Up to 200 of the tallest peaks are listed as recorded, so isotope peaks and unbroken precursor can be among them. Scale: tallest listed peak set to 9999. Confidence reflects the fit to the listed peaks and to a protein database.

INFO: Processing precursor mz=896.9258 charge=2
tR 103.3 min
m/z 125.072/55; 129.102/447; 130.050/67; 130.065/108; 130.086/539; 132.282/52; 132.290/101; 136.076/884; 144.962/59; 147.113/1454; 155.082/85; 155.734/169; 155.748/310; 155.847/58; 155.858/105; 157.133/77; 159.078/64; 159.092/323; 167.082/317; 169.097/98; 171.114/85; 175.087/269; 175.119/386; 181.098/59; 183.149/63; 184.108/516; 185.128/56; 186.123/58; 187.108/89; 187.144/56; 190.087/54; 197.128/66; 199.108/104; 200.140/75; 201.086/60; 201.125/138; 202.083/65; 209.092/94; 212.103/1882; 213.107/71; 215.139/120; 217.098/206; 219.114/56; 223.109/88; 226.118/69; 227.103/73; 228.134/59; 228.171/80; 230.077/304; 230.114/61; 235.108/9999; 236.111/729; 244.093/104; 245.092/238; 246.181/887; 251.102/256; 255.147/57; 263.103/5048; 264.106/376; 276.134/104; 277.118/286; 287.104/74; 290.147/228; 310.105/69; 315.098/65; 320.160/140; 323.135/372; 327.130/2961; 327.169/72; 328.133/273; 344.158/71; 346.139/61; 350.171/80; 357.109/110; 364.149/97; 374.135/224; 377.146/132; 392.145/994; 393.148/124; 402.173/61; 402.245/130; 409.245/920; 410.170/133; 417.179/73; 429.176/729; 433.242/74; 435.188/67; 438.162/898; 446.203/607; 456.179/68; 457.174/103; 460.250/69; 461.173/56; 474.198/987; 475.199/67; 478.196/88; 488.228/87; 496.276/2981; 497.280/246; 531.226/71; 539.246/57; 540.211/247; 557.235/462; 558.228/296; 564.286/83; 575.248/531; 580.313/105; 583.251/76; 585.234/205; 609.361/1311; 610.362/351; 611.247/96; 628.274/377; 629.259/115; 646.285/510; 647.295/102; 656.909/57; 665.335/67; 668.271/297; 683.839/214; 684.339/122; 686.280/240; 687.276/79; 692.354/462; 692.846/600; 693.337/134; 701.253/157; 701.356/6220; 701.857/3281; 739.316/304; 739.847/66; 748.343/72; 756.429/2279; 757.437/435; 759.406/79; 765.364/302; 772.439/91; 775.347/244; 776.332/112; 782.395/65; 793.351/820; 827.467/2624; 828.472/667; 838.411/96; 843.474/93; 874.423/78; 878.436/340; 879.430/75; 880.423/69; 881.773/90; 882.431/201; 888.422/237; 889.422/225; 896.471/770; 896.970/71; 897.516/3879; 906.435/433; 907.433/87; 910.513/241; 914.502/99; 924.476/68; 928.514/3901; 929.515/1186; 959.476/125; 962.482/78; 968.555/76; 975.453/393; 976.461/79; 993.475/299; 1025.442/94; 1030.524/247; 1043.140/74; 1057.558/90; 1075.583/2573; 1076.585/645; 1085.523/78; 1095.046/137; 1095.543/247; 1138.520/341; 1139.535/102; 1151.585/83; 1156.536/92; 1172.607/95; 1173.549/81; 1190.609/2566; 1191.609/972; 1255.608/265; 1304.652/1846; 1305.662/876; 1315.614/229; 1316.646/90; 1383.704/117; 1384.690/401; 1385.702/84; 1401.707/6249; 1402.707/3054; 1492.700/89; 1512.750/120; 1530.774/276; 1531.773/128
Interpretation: DFEPNDFTAFISYVK, probability 0.99
Chemical formula: C85H117N17O26; Calculated mass: 1791.8356 Da; Bond coverage: 13 of 14; From protein: Uncharacterized protein UPF0065 (Pden_4404, A1BAC4); Taxon: Paracoccus denitrificans; Order not fixed by the main ion series: D1-F2
Matched peaks: 235.108 a2, 1401.707 y12, 701.356 y12^2, 263.103 b2, 928.514 y8, 701.857 y12^2+i, 1402.707 y12+i, 496.276 y4, 327.130 PND internal, 827.467 y7, 1075.583 y9, 1190.609 y10, 756.429 y6, 212.103 PN internal, 1304.652 y11, 147.113 y1, 609.361 y5, 929.515 y8+i, 392.145 b3, 474.198 PNDF internal, 1191.609 y10+i, 409.245 y3, 246.181 y2, 136.076 Imm-Y, 1305.662 y11+i, 236.111 a2+i, 828.472 y7+i, 1076.585 y9+i, 692.846 y12-NH3^2, 130.086 y1-NH3, 575.248 PNDFT internal, 184.108 PN-CO internal, 646.285 PNDFTA internal, 692.354 y12-H2O^2, 129.102 y1-H2O, 757.437 y6+i, 1384.690 y12-NH3, 264.106 b2+i, 610.362 y5+i, 230.077 ND internal, 277.118 FE internal, 328.133 PND internal+i, 251.102 SY internal, 497.280 y4+i, 245.092 b2-H2O, 374.135 b3-H2O, 585.234 b5-H2O, 320.160 FTA internal, 201.125 IS internal, 377.146 NDF internal, 393.148 b3+i, 1512.750 y13-H2O, 1383.704 y12-H2O, 199.108 EP-CO internal, 364.149 a3, 1172.607 y10-H2O, 209.092 EP-H2O internal, 223.109 SY-CO internal, 478.196 NDFT internal, 1385.702 y12-NH3+i, 228.171 y2-H2O, 350.171 SYV internal, 433.242 TAFI internal, 227.103 EP internal, 213.107 PN internal+i, 435.188 DFTA internal, 475.199 PNDF internal+i, 202.083 ND-CO internal, 219.114 AF internal

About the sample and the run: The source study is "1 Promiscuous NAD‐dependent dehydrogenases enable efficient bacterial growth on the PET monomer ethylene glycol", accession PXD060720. Species sampled: Paracoccus denitrificans SD1. Sample details: material: cells. Digestion was done with trypsin. Spectra were acquired by HCD fragmentation; the instrument was Orbitrap Exploris 480.